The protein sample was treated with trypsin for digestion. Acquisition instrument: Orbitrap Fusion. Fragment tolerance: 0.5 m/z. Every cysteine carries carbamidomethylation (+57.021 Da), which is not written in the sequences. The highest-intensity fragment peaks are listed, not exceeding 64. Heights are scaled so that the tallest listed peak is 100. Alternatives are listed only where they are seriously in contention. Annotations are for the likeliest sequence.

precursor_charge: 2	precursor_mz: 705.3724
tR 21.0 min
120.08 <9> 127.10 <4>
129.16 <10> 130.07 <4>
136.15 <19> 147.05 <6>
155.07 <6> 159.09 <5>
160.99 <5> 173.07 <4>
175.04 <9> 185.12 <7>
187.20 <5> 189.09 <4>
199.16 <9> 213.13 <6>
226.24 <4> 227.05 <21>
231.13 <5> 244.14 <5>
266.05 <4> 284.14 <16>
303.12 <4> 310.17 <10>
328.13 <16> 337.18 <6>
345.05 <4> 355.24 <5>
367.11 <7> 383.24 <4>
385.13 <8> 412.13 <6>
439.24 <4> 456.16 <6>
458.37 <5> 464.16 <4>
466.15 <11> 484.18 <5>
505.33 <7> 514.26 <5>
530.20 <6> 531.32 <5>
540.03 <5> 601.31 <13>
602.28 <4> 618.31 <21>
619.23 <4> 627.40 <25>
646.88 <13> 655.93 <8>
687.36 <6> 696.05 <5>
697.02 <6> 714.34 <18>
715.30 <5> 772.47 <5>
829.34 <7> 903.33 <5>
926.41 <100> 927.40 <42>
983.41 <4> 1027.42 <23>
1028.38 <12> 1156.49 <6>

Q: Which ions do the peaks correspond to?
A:
175.04,y1 +R
303.12,y2 +Q
530.20,y4 +NL
601.31,y5 +A
714.34,y6 +I
829.34,y7 +D
926.41,y8 +P
1027.42,y9 +T
514.26,y9^2+
1156.49,y10 +E
627.40,y11^2+ +P
655.93,y12^2+ +G
383.24,b4
484.18,b5 +T
618.31,y11-H2O^2+
646.88,y12-H2O^2+
466.15,b5-H2O
129.16,a2
355.24,a4
456.16,a5
602.28,y5 isotope
715.30,y6 isotope
927.40,y8 isotope
1028.38,y9 isotope

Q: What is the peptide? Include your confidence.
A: {"VGPETPDIANLQR": 0.99}

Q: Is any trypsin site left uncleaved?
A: The peptide contains none.